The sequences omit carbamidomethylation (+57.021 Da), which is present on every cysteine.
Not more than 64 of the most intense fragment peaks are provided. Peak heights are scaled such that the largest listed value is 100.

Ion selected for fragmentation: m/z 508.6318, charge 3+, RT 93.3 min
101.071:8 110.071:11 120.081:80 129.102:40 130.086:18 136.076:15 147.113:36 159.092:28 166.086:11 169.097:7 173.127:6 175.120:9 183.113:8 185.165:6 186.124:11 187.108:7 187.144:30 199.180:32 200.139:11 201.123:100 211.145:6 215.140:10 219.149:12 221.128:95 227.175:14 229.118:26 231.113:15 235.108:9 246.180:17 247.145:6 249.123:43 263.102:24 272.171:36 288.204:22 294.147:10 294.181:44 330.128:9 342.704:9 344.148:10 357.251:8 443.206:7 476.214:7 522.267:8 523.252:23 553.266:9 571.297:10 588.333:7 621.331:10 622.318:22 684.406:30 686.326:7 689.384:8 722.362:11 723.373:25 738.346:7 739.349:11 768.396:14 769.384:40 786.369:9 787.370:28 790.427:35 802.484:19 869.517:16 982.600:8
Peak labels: [(175.120, "y1 +R"), (288.204, "y2 +L"), (294.181, "y5++ +LAD"), (684.406, "y6 +P"), (342.704, "y6++"), (869.517, "y8 +GK"), (982.600, "y9 +L"), (330.128, "b3 +VDD"), (443.206, "b4 +L"), (187.108, "a2")]
Proposed peptides: {"VDDLVLGKPLADLR": 0.85}
Mods: none
Chemical formula: C68H118N18O21
Monoisotopic mass: 1522.8719 Da
Mass error: +1.1 ppm
Matched intensity: 13%
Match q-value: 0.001
Measured neutral mass: 1522.874 Da
Order not shown by the fragments: V1-D3, G7-K8, L10-D12

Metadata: Proteolysis: trypsin. Precursor fragmentation: HCD.